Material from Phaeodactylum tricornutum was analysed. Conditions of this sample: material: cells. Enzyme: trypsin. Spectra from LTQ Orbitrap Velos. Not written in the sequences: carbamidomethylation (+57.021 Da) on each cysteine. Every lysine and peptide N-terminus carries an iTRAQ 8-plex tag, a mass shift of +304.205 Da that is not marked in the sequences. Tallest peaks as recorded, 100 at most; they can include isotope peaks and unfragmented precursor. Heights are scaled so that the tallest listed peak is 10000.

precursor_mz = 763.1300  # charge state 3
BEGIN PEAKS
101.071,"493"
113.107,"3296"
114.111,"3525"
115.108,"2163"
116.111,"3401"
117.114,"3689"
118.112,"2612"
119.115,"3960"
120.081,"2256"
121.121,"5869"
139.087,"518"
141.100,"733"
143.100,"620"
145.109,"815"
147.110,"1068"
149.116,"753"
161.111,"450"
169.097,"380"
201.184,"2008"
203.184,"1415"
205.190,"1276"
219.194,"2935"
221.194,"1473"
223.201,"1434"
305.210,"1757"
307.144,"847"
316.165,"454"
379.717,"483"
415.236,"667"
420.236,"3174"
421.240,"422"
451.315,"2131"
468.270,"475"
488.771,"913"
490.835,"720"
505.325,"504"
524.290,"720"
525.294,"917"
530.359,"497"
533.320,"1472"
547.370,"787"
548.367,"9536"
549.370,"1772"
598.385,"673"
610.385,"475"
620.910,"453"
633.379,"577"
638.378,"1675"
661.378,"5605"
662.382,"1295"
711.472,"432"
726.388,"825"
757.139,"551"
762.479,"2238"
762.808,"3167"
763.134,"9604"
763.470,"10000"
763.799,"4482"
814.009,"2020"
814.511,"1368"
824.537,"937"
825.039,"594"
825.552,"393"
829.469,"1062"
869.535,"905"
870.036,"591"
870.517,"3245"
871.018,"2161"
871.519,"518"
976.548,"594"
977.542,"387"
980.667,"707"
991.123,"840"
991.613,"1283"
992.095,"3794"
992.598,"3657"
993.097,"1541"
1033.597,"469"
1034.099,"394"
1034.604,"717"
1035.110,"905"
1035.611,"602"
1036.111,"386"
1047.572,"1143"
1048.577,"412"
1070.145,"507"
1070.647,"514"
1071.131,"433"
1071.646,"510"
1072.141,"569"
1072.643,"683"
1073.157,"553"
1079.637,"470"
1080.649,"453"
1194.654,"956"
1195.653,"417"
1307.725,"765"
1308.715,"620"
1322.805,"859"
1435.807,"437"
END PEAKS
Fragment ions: y1 at 451.315 | y2 at 548.367 | y3 at 980.667 | y3++ at 490.835 | y4++ at 547.370 | y5++ at 620.910 | y9++ at 814.009 | b1 at 420.236 | b2 at 533.320 | b3 at 661.378 | b5 at 829.469 | b6 at 976.548 | b7 at 1047.572 | b8 at 1194.654 | b9 at 1307.725 | b10++ at 870.517 | y2-H2O at 530.359 | y10-NH3++ at 869.535 | a2 at 505.325 | a3 at 633.379 | parent-H2O+++ at 757.139 | parent+++ at 763.134 | PA-CO internal at 141.100 | PA internal at 169.097 | PAF internal at 316.165 | imm Q at 101.071 | intact tag at 305.210 | tag reporter at 113.107 | tag reporter at 114.111 | tag reporter at 115.108 | tag reporter at 116.111 | tag reporter at 117.114 | tag reporter at 118.112 | tag reporter at 119.115 | tag reporter at 121.121 | b1 iso1 at 421.240 | y2 iso1 at 549.370 | b3 iso1 at 662.382 | parent+++ iso1 at 763.470 | parent+++ iso2 at 763.799 | y9++ iso1 at 814.511 | y10-NH3++ iso1 at 870.036 | b10++ iso1 at 871.018 | b10++ iso2 at 871.519 | b7 iso1 at 1048.577 | b8 iso1 at 1195.653
Best match: DLQPAFAFLKPK, almost certain
Modified residues: only the fixed ones
Monoisotopic mass: 2286.3868 Da
Intensity explained: 65%
Cleavages seen: 10 of 11
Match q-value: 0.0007